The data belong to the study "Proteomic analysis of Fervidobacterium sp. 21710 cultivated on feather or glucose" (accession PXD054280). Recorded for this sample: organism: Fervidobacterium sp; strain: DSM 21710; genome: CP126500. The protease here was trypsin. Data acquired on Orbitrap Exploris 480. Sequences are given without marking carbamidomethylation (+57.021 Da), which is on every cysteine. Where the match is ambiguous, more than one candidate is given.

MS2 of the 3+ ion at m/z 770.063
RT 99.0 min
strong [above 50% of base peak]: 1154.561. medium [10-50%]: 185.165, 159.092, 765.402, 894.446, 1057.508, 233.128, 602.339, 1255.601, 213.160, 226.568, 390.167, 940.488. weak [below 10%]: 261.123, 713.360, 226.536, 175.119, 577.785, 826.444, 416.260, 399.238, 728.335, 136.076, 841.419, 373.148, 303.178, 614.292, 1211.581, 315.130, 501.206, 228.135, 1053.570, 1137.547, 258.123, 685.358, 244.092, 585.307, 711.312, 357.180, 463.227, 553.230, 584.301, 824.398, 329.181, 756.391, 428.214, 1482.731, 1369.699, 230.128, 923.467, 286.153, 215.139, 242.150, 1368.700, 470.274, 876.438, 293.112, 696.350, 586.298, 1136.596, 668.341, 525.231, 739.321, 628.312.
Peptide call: LVWADQLNITPYEYWLQR
Conf.: 0.99
Matched intensity: 85%
Bonds covered: 16 of 17
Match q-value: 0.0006
Neutral mass: 2307.167 Da
Identified fragments: 1154.56 = y8 | 185.17 = a2 | 159.09 = Imm-W | 765.40 = y5 | 894.45 = y6 | 1057.51 = y7 | 233.13 = internal-PY-28 | 602.34 = y4 | 1255.60 = y9 | 213.16 = b2 | 390.17 = internal-PYE | 940.49 = b8 | 261.12 = internal-PY | 713.36 = b6 | 175.12 = y1 | 577.79 = y8^2 | 826.44 = b7 | 416.26 = y3 | 399.24 = b3 | 136.08 = Imm-Y | 373.15 = internal-WAD | 303.18 = y2 | 315.13 = internal-ADQ | 501.21 = internal-WADQ | 228.14 = internal-LN | 1053.57 = b9 | 258.12 = internal-WA | 244.09 = internal-DQ | 585.31 = b5 | 553.23 = internal-PYEY | 329.18 = internal-NIT | 428.21 = internal-ADQL | 1482.73 = y11 | 1369.70 = y10+i | 230.13 = internal-WA-28 | 923.47 = b8-17 | 286.15 = y2-17 | 215.14 = internal-IT | 242.15 = internal-QL | 1368.70 = y10 | 470.27 = b4 | 876.44 = y6-18 | 293.11 = internal-YE | 628.31 = y9^2